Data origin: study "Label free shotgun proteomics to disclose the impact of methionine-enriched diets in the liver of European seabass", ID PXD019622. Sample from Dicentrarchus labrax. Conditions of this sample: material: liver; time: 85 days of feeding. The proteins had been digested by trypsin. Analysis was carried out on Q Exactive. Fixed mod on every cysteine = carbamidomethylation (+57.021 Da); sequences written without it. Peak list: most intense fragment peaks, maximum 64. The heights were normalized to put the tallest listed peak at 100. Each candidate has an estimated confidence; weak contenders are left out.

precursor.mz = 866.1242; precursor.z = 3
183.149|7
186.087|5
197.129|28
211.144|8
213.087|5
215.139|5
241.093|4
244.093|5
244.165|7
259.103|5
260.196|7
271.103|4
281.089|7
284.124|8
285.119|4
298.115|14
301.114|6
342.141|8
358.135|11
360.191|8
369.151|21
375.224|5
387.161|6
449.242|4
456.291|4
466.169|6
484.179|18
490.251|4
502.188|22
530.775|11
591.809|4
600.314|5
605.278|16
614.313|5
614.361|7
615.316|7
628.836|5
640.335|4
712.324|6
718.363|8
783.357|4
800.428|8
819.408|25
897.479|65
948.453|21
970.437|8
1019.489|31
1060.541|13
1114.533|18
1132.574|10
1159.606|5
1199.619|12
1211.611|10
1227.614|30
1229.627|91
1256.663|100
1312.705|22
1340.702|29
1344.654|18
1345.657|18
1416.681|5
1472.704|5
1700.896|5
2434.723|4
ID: LEQRPNSMTGLIPVYPGESAAPIR (90%)
Modified residues: none; Error: +1.1 ppm; Bond coverage: 10 of 23; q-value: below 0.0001; Observed mass: 2595.351 Da; Residues whose order the peaks leave open: L1-G10, G17-E18, S19-A20, A21-I23
Explained peaks:
  215.139 a2
  284.124 int(PGE)
  360.191 int(PVY)
  449.242 y9(2+)
  456.291 y4
  530.775 y10(2+)
  614.313 b11(2+)
  614.361 y6
  628.836 y12(2+)
  800.428 y8
  897.479 y9
  1060.541 y10
  1114.533 b10
  1159.606 y11
  1199.619 a11
  1211.611 b23(2+)
  1227.614 b11
  1256.663 y12
  1312.705 a12
  1340.702 b12